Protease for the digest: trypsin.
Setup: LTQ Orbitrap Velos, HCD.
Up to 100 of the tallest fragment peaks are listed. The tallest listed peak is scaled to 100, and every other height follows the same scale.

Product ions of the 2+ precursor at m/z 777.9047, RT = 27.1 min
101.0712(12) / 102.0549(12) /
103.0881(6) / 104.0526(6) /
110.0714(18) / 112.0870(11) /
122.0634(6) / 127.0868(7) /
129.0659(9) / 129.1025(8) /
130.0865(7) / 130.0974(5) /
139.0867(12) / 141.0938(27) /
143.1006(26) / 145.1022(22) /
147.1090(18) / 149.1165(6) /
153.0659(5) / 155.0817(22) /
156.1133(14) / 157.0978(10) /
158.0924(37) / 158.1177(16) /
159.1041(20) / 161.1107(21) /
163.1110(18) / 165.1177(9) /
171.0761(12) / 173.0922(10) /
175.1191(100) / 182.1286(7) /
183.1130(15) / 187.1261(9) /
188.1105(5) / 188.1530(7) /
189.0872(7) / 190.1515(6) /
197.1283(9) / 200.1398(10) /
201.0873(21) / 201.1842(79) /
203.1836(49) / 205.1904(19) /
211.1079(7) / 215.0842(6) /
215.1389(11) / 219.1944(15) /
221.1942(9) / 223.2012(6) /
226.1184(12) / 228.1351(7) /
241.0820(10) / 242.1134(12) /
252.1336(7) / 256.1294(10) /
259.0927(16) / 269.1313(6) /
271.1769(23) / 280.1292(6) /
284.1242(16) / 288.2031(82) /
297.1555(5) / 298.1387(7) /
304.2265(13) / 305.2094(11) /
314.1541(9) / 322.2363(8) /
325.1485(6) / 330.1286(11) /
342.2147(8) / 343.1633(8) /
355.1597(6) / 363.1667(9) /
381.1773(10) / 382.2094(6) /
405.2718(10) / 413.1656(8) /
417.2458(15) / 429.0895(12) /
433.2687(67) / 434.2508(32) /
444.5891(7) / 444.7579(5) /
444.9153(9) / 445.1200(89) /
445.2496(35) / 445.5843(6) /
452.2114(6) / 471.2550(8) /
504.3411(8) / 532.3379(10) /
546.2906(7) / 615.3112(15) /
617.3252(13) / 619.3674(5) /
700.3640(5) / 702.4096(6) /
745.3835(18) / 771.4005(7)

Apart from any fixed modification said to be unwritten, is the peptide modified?
Yep: an iTRAQ 8-plex tag on the N-terminus and oxidation on M6.

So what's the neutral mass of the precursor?
By the relation M = (m/z − 1.00728) × 2, M is 1553.795 Da.

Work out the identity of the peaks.
y1 175.1191
y2 288.2031
y3 417.2458
y4 546.2906
y5 617.3252
b1 433.2687
b2 532.3379
b3 619.3674
y1-NH3 158.0924
y2-NH3 271.1769
y6-CH4SO 700.3640
y7-CH4SO 771.4005
b4-H2O 702.4096
a1 405.2718
a2 504.3411
int. AEE 330.1286
imm(Q) 101.0712
imm(E) 102.0549
imm(M) 104.0526
imm(R-NH3) 112.0870
intact tag 305.2094

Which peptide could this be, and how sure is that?
  (itraq8)-QVSTAM(ox)AEEIR, firm

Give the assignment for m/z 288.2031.
Peak m/z 288.2031 -> y2: the last 2 residues (IR), charge 1+.